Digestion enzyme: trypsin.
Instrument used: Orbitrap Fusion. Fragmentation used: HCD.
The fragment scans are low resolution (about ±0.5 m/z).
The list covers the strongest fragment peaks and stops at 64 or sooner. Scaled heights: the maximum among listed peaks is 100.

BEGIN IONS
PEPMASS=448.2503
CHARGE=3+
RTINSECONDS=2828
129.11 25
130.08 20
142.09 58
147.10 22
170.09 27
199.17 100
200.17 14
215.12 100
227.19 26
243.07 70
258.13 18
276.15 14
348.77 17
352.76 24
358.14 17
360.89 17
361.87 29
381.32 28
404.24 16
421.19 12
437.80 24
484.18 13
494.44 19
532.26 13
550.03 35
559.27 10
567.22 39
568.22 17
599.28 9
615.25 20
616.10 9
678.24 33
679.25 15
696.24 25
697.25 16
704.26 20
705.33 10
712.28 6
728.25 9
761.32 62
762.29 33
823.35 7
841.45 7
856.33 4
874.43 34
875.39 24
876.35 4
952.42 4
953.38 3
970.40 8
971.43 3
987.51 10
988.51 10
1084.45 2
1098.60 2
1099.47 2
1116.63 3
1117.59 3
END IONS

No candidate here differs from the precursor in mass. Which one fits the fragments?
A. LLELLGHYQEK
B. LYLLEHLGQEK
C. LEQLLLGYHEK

Answer: A
Ion matches (b and y): 17 for A, 7 for B and 6 for C.

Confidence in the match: 99%
Fragment ions: 147.10 y1, 276.15 y2, 404.24 y3, 567.22 y4, 704.26 y5, 352.76 y5++, 761.32 y6, 381.32 y6++, 874.43 y7, 437.80 y7++, 987.51 y8, 494.44 y8++, 1116.63 y9, 559.27 y9++, 615.25 y10++, 227.19 b2, 599.28 b10++, 129.11 y1-H2O, 258.13 y2-H2O, 856.33 y7-H2O, 970.40 y8-NH3, 1098.60 y9-H2O, 199.17 a2, 568.22 y4 iso1, 705.33 y5 iso1, 762.29 y6 iso1, 875.39 y7 iso1, 971.43 y8-NH3 iso1, 1099.47 y9-H2O iso1